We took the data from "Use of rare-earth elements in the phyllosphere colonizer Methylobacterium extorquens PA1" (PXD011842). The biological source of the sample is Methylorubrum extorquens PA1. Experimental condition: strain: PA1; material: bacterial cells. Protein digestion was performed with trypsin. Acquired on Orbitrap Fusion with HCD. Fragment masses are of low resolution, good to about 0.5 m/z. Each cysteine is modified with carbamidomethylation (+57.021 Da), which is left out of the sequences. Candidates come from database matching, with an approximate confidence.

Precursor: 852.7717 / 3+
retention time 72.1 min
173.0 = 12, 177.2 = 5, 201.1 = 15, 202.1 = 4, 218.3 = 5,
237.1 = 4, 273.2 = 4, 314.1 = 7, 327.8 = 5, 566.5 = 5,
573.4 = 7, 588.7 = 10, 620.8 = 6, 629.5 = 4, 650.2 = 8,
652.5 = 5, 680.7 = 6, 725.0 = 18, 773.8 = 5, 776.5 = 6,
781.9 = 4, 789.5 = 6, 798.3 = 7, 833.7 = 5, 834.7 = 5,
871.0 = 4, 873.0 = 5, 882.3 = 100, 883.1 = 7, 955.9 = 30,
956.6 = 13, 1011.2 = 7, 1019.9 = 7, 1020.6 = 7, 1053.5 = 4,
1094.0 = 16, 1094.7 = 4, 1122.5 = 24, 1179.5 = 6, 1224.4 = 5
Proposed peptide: AELGFEFPAGPVTPKPETDVANAAK
Probability: 99%
Modified residues: none | Calculated monoisotopic mass: 2555.2908 Da | Precursor mass error: +1.0 ppm | Bond coverage: 11 of 24 | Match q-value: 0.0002 | From protein: ATP-dependent Clp protease ATP-binding subunit ClpA (clpA, A0A1S1P5W2) | Residues: 761-785 | Taxon: Methylorubrum extorquens
Marked peaks: 882.3: y18^2; 955.9: y19^2; 1122.5: y22^2; 1094.0: y21^2; 201.1: b2; 173.0: a2; 588.7: y18^3; 798.3: y16^2; 1011.2: y20-H2O^2; 314.1: b3; 573.4: y6; 789.5: y8; 776.5: b7-H2O; 620.8: y12^2; 218.3: y2; 833.7: y17^2; 873.0: y18-H2O^2